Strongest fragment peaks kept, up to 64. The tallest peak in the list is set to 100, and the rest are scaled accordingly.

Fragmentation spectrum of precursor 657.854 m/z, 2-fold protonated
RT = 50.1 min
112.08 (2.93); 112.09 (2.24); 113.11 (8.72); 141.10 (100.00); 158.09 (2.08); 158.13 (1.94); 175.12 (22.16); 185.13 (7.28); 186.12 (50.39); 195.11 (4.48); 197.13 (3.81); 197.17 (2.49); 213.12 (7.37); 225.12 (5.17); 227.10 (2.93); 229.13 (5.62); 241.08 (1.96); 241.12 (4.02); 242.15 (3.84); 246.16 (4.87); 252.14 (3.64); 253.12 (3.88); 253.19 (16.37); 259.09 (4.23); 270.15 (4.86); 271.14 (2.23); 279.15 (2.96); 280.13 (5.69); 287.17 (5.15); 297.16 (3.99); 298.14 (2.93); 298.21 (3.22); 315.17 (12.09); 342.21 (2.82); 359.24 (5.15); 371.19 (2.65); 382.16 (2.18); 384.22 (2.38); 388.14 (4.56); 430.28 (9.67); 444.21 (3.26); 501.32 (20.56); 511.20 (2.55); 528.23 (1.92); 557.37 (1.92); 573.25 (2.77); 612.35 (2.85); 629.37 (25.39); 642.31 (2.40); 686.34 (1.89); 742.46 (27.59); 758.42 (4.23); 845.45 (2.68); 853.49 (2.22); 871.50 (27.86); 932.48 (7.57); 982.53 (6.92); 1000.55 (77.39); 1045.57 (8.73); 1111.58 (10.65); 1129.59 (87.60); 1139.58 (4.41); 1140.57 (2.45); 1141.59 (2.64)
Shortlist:
1. (+57.02)-KEEELQAALAR, probability 90%
Theoretical neutral mass: 1313.6939 Da; Intensity explained: 67%; Cleavages seen: 10 of 10; Neutral mass: 1313.693 Da
Interpreted peaks: 112.09 (immonium R-NH3), 158.09 (y1-NH3), 158.13 (a1), 175.12 (y1), 185.13 (internal AL), 186.12 (b1), 229.13 (y2-NH3), 241.08 (internal EE-H2O), 242.15 (internal LQ), 246.16 (y2), 259.09 (internal EE), 271.14 (internal QAA), 287.17 (a2), 297.16 (b2-H2O), 298.14 (b2-NH3), 315.17 (b2), 342.21 (y3-NH3), 359.24 (y3), 371.19 (internal ELQ), 384.22 (internal LQAA), 388.14 (internal EEE), 430.28 (y4), 444.21 (b3), 501.32 (y5), 573.25 (b4), 612.35 (y6-NH3), 629.37 (y6), 686.34 (b5), 742.46 (y7), 853.49 (y8-H2O), 871.50 (y8), 982.53 (y9-H2O), 1000.55 (y9), 1111.58 (y10-H2O), 1129.59 (y10)

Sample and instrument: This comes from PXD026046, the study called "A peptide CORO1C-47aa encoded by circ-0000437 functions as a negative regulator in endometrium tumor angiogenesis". Sample: Homo sapiens. Experimental condition: strain: Ishikawa; material: cells; treatment: anti-HA immunoprecipitation. Proteins were subjected to digestion with trypsin. The fragmentation method was HCD, and the measurements were made on LTQ Orbitrap Elite.